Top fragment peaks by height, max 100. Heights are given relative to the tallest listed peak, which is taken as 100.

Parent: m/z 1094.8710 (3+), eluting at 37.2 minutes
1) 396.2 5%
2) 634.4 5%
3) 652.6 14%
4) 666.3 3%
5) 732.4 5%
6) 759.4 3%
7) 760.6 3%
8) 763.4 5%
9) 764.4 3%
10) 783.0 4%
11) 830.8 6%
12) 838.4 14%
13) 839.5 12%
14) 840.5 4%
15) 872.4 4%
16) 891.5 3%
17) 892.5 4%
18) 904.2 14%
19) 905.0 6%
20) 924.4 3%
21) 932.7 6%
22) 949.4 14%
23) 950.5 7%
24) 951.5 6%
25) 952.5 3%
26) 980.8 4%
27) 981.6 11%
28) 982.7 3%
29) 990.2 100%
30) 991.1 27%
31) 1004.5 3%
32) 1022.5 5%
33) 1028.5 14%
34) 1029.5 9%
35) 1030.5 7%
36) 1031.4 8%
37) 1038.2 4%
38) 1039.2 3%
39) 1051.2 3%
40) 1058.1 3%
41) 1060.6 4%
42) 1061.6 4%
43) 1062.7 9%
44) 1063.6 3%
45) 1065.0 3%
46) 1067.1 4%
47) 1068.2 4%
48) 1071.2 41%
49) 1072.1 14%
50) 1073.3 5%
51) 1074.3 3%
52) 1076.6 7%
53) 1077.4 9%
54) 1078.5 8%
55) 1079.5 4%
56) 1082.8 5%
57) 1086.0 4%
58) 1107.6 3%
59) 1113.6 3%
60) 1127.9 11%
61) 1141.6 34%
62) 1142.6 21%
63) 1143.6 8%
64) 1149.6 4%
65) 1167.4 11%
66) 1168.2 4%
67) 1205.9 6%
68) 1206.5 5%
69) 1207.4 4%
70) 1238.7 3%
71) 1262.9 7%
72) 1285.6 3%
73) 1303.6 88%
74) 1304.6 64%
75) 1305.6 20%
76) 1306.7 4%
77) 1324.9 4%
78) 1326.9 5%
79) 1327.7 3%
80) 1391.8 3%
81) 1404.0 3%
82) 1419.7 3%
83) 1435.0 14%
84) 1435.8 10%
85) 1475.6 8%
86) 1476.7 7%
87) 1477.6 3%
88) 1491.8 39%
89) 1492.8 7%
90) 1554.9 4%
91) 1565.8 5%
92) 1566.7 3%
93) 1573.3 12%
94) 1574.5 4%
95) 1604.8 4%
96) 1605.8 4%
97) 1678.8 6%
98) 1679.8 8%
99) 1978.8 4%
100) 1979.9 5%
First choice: HYLSEELRLPPQTLEGDPGAEGEEGTTTVR picked at isotope +1 - 0.40 or HYLSEELRLPPQ(deam)TLEGDPGAEGEEGTTTVR - 0.35
Ion assignments (top candidate): y6 = 634.4; y7 = 763.4; y8 = 892.5; y9 = 949.4; y11 = 1149.6; y12 = 1206.5; y13 = 1303.6; y13^2+ = 652.6; y15 = 1475.6; y16 = 1604.8; y20^2+ = 1022.5; y21^2+ = 1071.2; y22^2+ = 1127.9; y23^2+ = 1205.9; y25^2+ = 1326.9; y27^2+ = 1435.0; b6 = 759.4; b7 = 872.4; b8 = 1028.5; b9 = 1141.6; b10 = 1238.7; b12^2+ = 732.4; b15^2+ = 904.2; b16^2+ = 932.7; b17 = 1978.8; b17^2+ = 990.2; b19^2+ = 1067.1; b21^2+ = 1167.4; y13-H2O = 1285.6; b3-H2O = 396.2; y7 iso1 = 764.4; y9 iso1 = 950.5; b8 iso1 = 1029.5; b9 iso1 = 1142.6; y12 iso1 = 1207.4; y13 iso1 = 1304.6; y15 iso1 = 1476.7; y16 iso1 = 1605.8; b17 iso1 = 1979.9

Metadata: Conditions of this sample: run type: standard; material: synthetic tryptic peptide pool. Tandem mass spectra were obtained on Orbitrap Fusion ETD by means of CID fragmentation. Low-resolution MS/MS; allow 0.5 m/z on fragment masses. Origin: chemical peptide synthesis.